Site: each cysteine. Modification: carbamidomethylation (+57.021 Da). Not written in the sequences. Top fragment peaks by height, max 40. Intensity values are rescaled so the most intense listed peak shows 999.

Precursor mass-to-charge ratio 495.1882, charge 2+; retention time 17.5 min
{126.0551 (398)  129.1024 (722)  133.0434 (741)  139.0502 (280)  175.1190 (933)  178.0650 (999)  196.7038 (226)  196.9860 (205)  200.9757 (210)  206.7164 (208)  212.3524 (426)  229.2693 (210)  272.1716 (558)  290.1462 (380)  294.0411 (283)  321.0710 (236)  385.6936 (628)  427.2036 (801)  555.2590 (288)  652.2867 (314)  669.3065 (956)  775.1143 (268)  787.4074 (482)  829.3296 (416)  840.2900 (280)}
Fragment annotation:
175.1190	y_1 +R
290.1462	y_2 +D
427.2036	y_3 +H
555.2590	y_4 +Q
669.3065	y_5 +N
829.3296	y_6 +C
321.0710	b_2 +CC
652.2867	y_5-NH3
133.0434	a_1
Match: CCNQHDR
Reliability: 99%
Other possibilities: nothing close
Precursor error: +1.5 ppm
Intensity explained: 44%
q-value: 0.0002
Protein's organism: Homo sapiens
Order not fixed by the main ion series: none

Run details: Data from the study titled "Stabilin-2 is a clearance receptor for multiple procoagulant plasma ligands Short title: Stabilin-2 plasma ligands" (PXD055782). Origin (species): Homo sapiens. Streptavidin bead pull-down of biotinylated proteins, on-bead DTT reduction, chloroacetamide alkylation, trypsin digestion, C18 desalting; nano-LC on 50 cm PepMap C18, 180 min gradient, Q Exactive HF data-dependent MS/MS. Sample details: material: cultured cells incubated with human plasma; treatment: human plasma and biotin (TurboID proximity labeling); extract: streptavidin pull-down of biotinylated proteins. The proteins underwent trypsin digestion. Fragmentation | HCD.